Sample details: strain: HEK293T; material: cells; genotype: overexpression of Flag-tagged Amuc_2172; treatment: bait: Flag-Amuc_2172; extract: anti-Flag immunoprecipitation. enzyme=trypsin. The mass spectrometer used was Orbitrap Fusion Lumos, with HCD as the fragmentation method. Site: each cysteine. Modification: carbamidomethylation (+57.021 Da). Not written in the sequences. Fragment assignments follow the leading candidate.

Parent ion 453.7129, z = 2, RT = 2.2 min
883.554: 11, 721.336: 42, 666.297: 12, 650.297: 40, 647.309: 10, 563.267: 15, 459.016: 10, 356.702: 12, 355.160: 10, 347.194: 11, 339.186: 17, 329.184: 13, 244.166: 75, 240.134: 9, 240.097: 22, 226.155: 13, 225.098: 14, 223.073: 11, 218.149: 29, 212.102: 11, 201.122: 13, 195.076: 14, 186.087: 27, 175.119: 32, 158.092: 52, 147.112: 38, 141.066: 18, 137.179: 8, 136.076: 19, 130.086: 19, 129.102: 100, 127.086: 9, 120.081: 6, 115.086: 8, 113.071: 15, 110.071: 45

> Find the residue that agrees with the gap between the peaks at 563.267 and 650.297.
Here the gap is 87.030, a match for serine (S) with its residue mass of 87.032.

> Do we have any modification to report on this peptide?
Nope.

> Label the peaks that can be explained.
147.112: y1 +K
218.149: y2 +A
347.194: y3 +E
563.267: y5 +SE
650.297: y6 +S
721.336: y7 +A
186.087: b2 +NA
129.102: y1-H2O
130.086: y1-NH3
201.122: y2-NH3
329.184: y3-H2O
240.097: b3-NH3
158.092: a2

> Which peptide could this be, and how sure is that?
NAASSEEAK
ID confidence: near certain, 99%

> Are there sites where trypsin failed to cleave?
Missed cleavages: none.

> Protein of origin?
Homeobox protein cut-like 1 (CUX1, P39880), residues 834 to 842.

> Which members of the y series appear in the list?
y1, y2, y3, y5, y6 and y7.